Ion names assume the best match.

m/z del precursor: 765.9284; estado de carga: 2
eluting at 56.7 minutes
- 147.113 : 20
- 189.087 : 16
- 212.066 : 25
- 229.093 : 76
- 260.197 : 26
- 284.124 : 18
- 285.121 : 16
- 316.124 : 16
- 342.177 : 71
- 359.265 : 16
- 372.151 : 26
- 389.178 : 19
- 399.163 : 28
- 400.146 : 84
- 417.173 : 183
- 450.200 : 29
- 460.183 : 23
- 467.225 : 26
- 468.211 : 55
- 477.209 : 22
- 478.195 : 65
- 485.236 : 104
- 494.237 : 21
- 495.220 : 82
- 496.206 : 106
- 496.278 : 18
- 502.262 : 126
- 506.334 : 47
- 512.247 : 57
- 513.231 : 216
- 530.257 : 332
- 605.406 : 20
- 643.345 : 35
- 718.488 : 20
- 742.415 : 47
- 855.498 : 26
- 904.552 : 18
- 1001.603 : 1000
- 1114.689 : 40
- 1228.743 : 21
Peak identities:
- y_1, 147.113
- y_2, 260.197
- y_3, 359.265
- y_4, 506.334
- y_5, 605.406
- y_6, 718.488
- y_8, 904.552
- y_9, 1001.603
- y_10, 1114.689
- b_2, 189.087
- b_4, 417.173
- b_5, 530.257
- b_3-H2O, 285.121
- b_4-H2O, 399.163
- b_4-NH3, 400.146
- b_5-H2O, 512.247
- b_5-NH3, 513.231
- a_4, 389.178
- a_5, 502.262
- int. NN, 229.093
- int. PAD, 284.124
- int. SNN, 316.124
- int. NNI, 342.177
- int. PADIV, 496.278
- int. PADIVF, 643.345
Rank 1: TSNNIPADIVFVLK 0.99
Modifications: none
Monoisotopic mass: 1529.8453 Da
Error: -2.0 ppm
Share of listed intensity explained: 79%
Cleavages seen: 10 of 13
Order not fixed by the main ion series: T1-S2, A7-D8

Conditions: Species: Homo sapiens. Ion dissociation was performed by HCD.